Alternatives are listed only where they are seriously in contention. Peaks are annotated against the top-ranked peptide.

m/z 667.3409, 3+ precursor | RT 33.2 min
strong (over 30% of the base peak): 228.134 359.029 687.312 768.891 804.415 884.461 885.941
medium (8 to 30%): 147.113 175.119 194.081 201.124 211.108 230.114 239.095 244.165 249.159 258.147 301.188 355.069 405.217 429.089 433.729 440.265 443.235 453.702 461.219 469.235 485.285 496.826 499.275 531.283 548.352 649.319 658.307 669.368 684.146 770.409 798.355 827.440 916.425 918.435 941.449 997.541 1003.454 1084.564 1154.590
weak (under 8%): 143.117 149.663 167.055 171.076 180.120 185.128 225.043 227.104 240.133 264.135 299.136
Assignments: y1 at 147.113, int GLS-H2O at 240.133, y2 at 244.165, int GLS at 258.147, y3 at 301.188, b8-H2O++ at 405.217, b9-H2O++ at 433.729, b4 at 440.265, y4 at 461.219, b10++ at 499.275, b6 at 669.368, y6 at 687.312, y7-NH3 at 798.355, b8 at 827.440, b9 at 884.461, y8 at 916.425, b18-H2O++ at 918.435, b10 at 997.541, y9 at 1003.454, b11 at 1084.564
Shortlist:
1. RPSVTQGTGLSTQPEC(cam)GPK: 0.99
Modified residues: carbamidomethylation on C16 | Elemental formula: C82H138N26O30S | Theoretical neutral mass: 1998.9793 Da | Matched intensity: 37% | Backbone bonds with an ion: 11 of 18 | Source protein: Non-lysosomal glucosylceramidase (Gba2, Q69ZF3) | Residues: 891-909 | Neutral mass: 1999.001 Da

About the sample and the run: In terms of species, the sample is from Mus musculus. The sample: material: brain tryptic digest; dose: 100 ng peptide injected. Protease: trypsin. MS2 spectra: HCD, acquired on Q Exactive.